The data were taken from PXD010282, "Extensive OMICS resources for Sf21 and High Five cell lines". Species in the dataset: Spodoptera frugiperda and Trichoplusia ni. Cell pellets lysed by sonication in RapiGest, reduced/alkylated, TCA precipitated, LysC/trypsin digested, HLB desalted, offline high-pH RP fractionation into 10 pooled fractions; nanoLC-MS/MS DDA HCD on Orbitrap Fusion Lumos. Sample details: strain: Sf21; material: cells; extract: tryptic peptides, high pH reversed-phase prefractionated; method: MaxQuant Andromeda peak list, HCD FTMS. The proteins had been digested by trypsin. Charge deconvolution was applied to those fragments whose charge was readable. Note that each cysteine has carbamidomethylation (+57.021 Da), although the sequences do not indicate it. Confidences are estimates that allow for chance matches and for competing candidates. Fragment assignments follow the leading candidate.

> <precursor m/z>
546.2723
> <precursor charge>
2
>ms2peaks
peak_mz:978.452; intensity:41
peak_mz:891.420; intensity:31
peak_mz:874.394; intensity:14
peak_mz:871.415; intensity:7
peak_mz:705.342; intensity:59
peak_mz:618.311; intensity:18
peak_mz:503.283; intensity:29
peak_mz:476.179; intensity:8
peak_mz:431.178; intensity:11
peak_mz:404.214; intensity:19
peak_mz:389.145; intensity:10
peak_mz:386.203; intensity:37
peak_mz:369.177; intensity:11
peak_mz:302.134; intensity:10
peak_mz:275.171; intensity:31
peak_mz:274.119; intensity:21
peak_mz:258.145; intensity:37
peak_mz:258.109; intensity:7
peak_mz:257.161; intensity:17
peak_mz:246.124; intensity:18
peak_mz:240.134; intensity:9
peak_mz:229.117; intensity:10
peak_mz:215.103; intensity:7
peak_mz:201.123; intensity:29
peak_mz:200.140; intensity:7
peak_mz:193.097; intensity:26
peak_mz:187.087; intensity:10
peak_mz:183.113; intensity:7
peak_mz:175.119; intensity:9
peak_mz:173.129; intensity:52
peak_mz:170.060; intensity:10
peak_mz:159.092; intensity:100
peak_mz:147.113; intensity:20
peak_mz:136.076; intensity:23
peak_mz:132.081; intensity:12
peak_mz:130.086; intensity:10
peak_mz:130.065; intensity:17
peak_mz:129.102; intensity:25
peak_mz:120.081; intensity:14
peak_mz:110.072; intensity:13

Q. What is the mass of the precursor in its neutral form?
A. 1090.530 Da, obtained as 2 × (m/z − 1.00728).

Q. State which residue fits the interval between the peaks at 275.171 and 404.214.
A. A difference of 129.043 is observed; it matches glutamate (E), residue mass 129.043.

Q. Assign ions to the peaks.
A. y(1) +K (147.113), y(2) +Q (275.171), y(3) +E (404.214), y(4) +V (503.283), y(5) +D (618.311), y(6) +S (705.342), y(7) +W (891.420), y(8) +S (978.452), b(2) +IS (201.123), y(1)-H2O (129.102), y(1)-NH3 (130.086), y(2)-H2O (257.161), y(2)-NH3 (258.145), y(3)-H2O (386.203), y(7)-NH3 (874.394), b(2)-H2O (183.113), a(2) (173.129), int. DV (215.103), int. VE (229.117), int. SW-CO (246.124), int. EQ (258.109), int. SW (274.119), int. SDV (302.134), int. WSD (389.145), int. SDVE (431.178), int. SWSD (476.179), imm(W) (159.092)

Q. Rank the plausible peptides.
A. ISWSDVEQK
Match probability: 99%

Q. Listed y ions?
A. y1, y2, y3, y4, y5, y6, y7 and y8.

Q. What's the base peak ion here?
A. m/z 159.092, ion imm(W), the immonium ion of tryptophan.

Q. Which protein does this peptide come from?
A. Glycine--tRNA ligase (LOC118263057, A0A9R0CVK4, Spodoptera frugiperda), residues 708 to 716; it is shared, with other genes numbering 1.

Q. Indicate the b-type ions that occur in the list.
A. b2.